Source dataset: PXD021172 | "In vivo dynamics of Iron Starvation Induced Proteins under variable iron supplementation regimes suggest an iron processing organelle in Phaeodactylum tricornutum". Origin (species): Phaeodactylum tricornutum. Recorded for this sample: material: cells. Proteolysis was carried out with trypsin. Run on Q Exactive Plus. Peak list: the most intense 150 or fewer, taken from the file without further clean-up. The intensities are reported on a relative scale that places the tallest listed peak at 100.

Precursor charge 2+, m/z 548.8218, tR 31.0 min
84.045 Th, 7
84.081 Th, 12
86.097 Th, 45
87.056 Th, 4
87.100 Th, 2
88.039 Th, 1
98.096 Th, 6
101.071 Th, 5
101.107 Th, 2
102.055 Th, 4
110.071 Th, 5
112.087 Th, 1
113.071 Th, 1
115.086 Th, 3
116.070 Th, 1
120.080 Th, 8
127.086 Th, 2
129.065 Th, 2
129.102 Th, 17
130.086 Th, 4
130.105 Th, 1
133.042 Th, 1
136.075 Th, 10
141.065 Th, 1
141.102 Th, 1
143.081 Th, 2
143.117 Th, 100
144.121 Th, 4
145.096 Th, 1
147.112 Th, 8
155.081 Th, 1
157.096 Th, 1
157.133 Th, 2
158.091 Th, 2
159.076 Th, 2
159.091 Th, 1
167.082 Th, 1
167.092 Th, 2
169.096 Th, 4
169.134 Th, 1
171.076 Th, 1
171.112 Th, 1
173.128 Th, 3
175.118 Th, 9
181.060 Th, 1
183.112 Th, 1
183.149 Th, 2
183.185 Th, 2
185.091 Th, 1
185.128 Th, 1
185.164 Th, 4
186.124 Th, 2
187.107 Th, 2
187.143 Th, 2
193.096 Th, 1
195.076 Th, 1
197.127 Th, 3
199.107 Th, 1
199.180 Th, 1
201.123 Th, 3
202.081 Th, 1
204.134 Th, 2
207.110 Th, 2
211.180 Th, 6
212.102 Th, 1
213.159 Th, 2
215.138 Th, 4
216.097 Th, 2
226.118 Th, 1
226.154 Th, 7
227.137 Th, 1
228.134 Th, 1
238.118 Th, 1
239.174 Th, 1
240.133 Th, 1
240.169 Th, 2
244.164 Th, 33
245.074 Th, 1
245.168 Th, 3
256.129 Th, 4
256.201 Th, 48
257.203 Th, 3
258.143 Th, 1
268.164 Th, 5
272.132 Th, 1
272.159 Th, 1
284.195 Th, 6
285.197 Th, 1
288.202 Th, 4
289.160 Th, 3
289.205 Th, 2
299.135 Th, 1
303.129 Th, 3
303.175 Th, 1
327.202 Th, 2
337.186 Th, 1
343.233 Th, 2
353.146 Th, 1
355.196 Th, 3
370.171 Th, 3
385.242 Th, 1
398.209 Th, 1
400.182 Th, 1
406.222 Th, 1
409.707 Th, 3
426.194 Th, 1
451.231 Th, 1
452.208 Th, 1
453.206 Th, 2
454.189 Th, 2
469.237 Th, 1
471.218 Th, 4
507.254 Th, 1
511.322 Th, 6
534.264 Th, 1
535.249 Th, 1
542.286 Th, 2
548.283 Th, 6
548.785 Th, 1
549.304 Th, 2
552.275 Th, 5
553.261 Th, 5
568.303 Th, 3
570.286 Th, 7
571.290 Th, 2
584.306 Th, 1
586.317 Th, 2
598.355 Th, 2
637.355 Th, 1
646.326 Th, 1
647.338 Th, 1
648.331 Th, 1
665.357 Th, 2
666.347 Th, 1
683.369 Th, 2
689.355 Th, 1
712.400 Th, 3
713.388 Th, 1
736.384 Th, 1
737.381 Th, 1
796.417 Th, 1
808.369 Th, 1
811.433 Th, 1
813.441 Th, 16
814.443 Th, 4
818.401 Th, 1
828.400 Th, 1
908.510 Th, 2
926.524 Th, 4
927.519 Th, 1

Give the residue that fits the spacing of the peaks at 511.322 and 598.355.
Gap: 87.033 | Match: serine (S) | Residue mass: 87.032

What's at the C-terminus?
Lysine, K.

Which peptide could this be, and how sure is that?
[+57.0215]-LLTNSPAVPK, 90%

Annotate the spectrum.
143.117: a1
256.201: a2
86.097: immonium L/I
244.164: y2
129.102: y1-H2O
813.441: y8
84.081: immonium K-NH3
147.112: y1
226.154: y2-H2O
284.195: b2
511.322: y5
268.164: PAV internal
144.121: a1 isotope
814.443: y8 isotope
87.056: immonium N
256.129: SPA internal
169.096: PA internal
926.524: y9
130.086: y1-NH3
215.138: LT internal
257.203: a2 isotope
712.400: y7
370.171: NSPA internal
197.127: VP internal
303.129: TNS internal
568.303: b5-H2O
245.168: y2 isotope
355.196: SPAV internal
216.097: TN internal
598.355: y6
343.233: y3
586.317: b5
187.143: LT-CO internal
101.107: immonium K
908.510: y9-H2O
665.357: b6-H2O
683.369: b6
87.100: immonium L/I isotope
385.242: b3
927.519: y9 isotope
141.102: PA-CO internal
666.347: b6-NH3
202.081: NS internal
171.112: b1
285.197: b2 isotope
238.118: SPA-H2O internal
227.137: y2-NH3
130.105: y1-H2O isotope
167.082: SP-H2O internal
185.091: SP internal
169.134: VP-CO internal
796.417: y8-NH3
400.182: TNSP internal
157.096: SP-CO internal
299.135: NSP internal

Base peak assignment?
The ion a1 accounts for m/z 143.117: the first residue (L), charge 1+, minus CO.